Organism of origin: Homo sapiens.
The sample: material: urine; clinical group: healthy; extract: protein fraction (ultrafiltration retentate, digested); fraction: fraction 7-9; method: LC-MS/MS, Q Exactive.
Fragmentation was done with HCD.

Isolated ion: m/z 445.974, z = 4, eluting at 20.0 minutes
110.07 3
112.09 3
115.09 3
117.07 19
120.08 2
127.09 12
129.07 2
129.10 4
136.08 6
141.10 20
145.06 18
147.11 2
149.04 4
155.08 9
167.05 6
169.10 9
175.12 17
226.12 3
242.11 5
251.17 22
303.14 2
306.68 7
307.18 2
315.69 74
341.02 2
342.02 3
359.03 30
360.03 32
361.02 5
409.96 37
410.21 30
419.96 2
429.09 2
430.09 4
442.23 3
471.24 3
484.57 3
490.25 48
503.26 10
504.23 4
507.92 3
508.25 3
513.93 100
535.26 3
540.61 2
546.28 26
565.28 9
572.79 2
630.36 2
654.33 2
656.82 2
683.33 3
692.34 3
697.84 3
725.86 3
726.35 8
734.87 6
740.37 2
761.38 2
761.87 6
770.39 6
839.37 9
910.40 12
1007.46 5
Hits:
  SGPAGSYRPYDEGLRR: very high, 99%
Mods: none; Elemental formula: C76H117N25O25; Intensity explained: 77%; Observed mass: 1779.867 Da; Residues whose order the peaks leave open: Y7-R8, P9-D11, G13-R15
Labelled peaks: y13+++ 513.93, y5++ 315.69, y12+++ 490.25, y14++++ 409.96, y14++++ isotope 410.21, y14+++ 546.28, y4++ 251.17, int PA-CO 141.10, a2 117.07, b2 145.06, y1 175.12, int GP-CO 127.09, y8++ 503.26, int GP 155.08, y15+++ 565.28, int PA 169.10, y12-NH3++ 726.35, y5-H2O++ 306.68, y13++ 770.39, y12++ 734.87, y13-NH3++ 761.87, imm(Y) 136.08, b3 242.11, y11+++ 471.24, y12-H2O++ 725.86, int GPA 226.12, y10+++ 442.23, imm(R-NH3) 112.09, y11-NH3++ 697.84, int AG 129.07, y13-H2O++ 761.38, y9-NH3++ 572.79, y5 630.36, y10-NH3++ 654.33